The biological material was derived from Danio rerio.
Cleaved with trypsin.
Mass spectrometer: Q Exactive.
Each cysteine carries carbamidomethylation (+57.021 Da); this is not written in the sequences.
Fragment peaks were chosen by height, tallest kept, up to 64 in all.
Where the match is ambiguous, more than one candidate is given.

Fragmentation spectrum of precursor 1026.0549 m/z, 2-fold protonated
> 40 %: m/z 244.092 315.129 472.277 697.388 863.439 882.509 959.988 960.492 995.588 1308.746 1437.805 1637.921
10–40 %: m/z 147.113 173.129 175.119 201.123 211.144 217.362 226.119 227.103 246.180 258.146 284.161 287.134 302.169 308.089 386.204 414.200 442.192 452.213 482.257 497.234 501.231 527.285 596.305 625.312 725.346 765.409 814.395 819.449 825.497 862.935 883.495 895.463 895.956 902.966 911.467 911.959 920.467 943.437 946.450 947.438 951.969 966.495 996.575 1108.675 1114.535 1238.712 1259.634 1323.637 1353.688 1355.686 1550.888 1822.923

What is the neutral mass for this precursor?
Evaluating 2 × (m/z − 1.00728) gives 2050.095 Da.

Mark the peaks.
mz,ion
147.113,y1+
173.129,int(SI-CO)
201.123,int(SI)
226.119,int(PQ)
227.103,int(PE)
244.092,b3+
246.180,y2+
258.146,int(AVS)
287.134,a4+
315.129,b4+
386.204,a5+
414.200,b5+
452.213,int(PQPE)
472.277,y4+
501.231,b6+
596.305,b7-H2O+
697.388,y6+
725.346,b8-H2O+
814.395,b9+
819.449,y15++
882.509,y8+
943.437,b10+
995.588,y9+
1108.675,y10+
1308.746,y12+
1437.805,y13+
1550.888,y14+
1637.921,y15+

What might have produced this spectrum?
AGDAVSIEAELLGKPQPEVK
P(correct): 0.99
Next best: none

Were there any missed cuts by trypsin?
Zero missed sites.